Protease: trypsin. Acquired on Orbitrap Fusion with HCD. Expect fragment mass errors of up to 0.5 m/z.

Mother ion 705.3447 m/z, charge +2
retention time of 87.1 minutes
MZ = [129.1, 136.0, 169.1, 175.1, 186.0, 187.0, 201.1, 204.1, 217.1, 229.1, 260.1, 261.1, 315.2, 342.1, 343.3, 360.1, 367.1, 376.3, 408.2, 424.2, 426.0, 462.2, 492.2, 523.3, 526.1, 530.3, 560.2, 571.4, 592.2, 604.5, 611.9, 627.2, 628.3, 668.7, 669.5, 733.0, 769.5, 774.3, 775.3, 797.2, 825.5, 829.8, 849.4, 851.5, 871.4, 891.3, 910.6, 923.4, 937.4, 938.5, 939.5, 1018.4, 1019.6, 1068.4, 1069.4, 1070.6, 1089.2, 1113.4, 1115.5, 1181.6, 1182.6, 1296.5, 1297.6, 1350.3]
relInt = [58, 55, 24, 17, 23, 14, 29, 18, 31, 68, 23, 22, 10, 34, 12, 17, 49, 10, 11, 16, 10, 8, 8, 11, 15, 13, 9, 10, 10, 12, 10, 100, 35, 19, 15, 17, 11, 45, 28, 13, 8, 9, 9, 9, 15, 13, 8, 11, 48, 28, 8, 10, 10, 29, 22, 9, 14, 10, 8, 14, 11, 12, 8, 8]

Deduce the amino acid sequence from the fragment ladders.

The precursor ion at m/z 705.3447 carries charge 2+, so its neutral mass is 1408.675 Da.

The y-ion series, read from the C-terminus, with a start of 19.018 (water plus a proton):
y2 204.1: +185.1 = tentatively A + N, or G + K/Q, order unknown
y3 367.1: +163.0 = Y
y4 530.3: +163.2 = Y
y5 627.2: +96.9 = P
y6 774.3: +147.1 = F
y7 937.4: +163.1 = Y
y8 1068.4: +131.0 = M
y9 1181.6: +113.2 = L/I
y10 1296.5: +114.9 = D
From: last y ion; to: whole peptide (MH+); difference: 113.2 = L/I

Stepping through the b ions from the N-terminus, beginning from a proton (1.007):
b2 229.1: +228.1 = tentatively D + L/I, or E + V, or M + P, or N + N, order unknown
b3 342.1: +113.0 = L/I

So far the sequence reads LDLMYFPYY{185.1}, with masses in place of the unread parts. L is written for L/I.

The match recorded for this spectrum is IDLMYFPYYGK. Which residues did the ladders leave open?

185.1 = GK (calculated 185.116)
Total: 1408.674 Da calculated, 1408.675 Da from the precursor.

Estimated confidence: near certain
Ions assigned: y2 = 204.1, y3 = 367.1, y4 = 530.3, y5 = 627.2, y6 = 774.3, y7 = 937.4, y8 = 1068.4, y9 = 1181.6, y10 = 1296.5, b2 = 229.1, b3 = 342.1, y1-H2O = 129.1, y2-H2O = 186.0, a2 = 201.1, Imm-Y = 136.0, y5 isotope = 628.3, y6 isotope = 775.3, y7 isotope = 938.5, y8 isotope = 1069.4, y9 isotope = 1182.6, y10 isotope = 1297.6